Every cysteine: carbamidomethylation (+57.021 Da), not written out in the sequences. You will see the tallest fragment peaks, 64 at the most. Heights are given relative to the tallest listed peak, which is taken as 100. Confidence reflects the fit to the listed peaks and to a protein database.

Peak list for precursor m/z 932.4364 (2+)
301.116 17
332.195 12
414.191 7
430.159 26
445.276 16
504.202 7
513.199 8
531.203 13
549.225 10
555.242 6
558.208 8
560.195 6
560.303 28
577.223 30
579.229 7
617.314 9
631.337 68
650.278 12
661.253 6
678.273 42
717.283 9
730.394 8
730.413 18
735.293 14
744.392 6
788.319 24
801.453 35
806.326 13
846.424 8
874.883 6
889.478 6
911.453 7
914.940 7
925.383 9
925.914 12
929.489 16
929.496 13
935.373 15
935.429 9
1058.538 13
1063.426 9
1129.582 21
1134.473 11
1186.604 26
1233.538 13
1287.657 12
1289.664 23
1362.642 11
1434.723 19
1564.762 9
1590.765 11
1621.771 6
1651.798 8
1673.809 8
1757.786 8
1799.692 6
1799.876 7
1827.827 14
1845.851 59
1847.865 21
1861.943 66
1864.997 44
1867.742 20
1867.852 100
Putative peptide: GDQEFTGAEQAVADINAK 0.99
Molecular formula: C78H122N22O31; Error: -3.4 ppm; Explained intensity: 49%; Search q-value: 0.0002; Observed mass: 1862.858 Da; Order taken from the database: G1-D2, N16-K18
Assignments: b3 (301.12), y3 (332.20), b4 (430.16), y4 (445.28), b5-NH3 (560.20), y5 (560.30), b5 (577.22), y6 (631.34), a6 (650.28), b6-NH3 (661.25), b6 (678.27), b7-H2O (717.28), y7 (730.41), b7 (735.29), b8-H2O (788.32), y8 (801.45), b8 (806.33), y16^2 (846.42), y9 (929.50), b9 (935.37), y10 (1058.54), b10 (1063.43), y11 (1129.58), b11 (1134.47), y12 (1186.60), b12 (1233.54), y13 (1287.66), y14 (1434.72), y16-H2O (1673.81)

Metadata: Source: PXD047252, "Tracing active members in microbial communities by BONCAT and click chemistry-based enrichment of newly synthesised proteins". The study's record names Saccharomyces cerevisiae and Escherichia coli str. K-12 substr. W3110. Conditions of this sample: extract: newly synthesised protein eluate (amino acid-blocked streptavidin beads). Cleaved with trypsin. Acquisition instrument: Bruker Daltonics timsTOF series.